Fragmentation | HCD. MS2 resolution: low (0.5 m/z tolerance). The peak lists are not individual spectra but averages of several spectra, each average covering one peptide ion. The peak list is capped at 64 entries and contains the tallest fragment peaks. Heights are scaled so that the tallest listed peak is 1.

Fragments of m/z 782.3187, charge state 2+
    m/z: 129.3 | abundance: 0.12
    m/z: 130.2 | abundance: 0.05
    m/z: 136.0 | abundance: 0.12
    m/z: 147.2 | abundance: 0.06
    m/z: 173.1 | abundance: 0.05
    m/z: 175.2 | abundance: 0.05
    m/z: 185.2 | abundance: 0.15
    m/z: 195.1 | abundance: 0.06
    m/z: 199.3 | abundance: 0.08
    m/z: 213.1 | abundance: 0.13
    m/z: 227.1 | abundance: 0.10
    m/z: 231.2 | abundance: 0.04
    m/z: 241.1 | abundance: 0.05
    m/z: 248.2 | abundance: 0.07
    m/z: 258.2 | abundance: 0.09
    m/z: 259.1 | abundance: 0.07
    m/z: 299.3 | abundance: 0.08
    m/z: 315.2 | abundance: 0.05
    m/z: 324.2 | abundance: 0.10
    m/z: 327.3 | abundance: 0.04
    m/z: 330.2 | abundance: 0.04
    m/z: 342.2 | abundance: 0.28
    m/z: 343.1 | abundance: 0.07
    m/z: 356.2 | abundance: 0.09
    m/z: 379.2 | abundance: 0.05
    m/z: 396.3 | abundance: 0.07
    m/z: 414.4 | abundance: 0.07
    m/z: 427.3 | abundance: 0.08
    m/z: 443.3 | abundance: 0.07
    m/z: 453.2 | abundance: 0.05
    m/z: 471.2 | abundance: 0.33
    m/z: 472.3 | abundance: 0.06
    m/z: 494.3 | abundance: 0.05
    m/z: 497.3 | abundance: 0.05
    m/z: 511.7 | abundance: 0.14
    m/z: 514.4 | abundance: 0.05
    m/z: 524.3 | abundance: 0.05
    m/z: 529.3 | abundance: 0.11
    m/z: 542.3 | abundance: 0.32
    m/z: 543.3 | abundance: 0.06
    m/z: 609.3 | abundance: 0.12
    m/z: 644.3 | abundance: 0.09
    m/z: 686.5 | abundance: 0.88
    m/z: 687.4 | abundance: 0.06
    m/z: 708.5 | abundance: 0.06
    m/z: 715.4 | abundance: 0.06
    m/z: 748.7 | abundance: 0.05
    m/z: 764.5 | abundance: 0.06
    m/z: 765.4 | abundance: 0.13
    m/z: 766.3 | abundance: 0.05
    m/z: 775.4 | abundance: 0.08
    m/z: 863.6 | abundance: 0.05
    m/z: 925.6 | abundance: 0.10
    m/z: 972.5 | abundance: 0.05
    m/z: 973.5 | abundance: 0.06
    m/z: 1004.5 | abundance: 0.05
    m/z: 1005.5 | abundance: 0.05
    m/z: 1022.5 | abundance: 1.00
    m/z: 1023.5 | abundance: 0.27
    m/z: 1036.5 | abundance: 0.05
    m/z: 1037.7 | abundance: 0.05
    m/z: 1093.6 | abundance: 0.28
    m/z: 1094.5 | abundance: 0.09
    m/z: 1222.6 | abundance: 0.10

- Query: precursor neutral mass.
  Applying (m/z − 1.00728) × 2 yields 1562.623 Da.

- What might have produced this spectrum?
  DPEEAPC[+57.0215]GVDDMTK (99%)

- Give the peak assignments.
  147.2 -> y1, 248.2 -> y2, 379.2 -> y3, 494.3 -> y4, 609.3 -> y5, 708.5 -> y6, 765.4 -> y7, 925.6 -> y8, 1022.5 -> y9, 511.7 -> y9++, 1093.6 -> y10, 1222.6 -> y11, 213.1 -> b2, 342.2 -> b3, 471.2 -> b4, 542.3 -> b5, 231.2 -> y2-NH3, 1004.5 -> y9-H2O, 1005.5 -> y9-NH3, 195.1 -> b2-H2O, 324.2 -> b3-H2O, 453.2 -> b4-H2O, 524.3 -> b5-H2O, 185.2 -> a2, 443.3 -> a4, 514.4 -> a5, 472.3 -> b4 isotope, 543.3 -> b5 isotope, 766.3 -> y7 isotope, 1023.5 -> y9 isotope, 1094.5 -> y10 isotope

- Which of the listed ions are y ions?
  y1, y2, y3, y4, y5, y6, y7, y8, y9, y10 and y11.

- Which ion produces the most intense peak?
  That peak, m/z 1022.5, is y9: the last 9 residues (PCGVDDMTK), charge 1+.

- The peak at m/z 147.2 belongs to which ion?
  mz=147.2; ion=y1; description=the last residue (K), charge 1+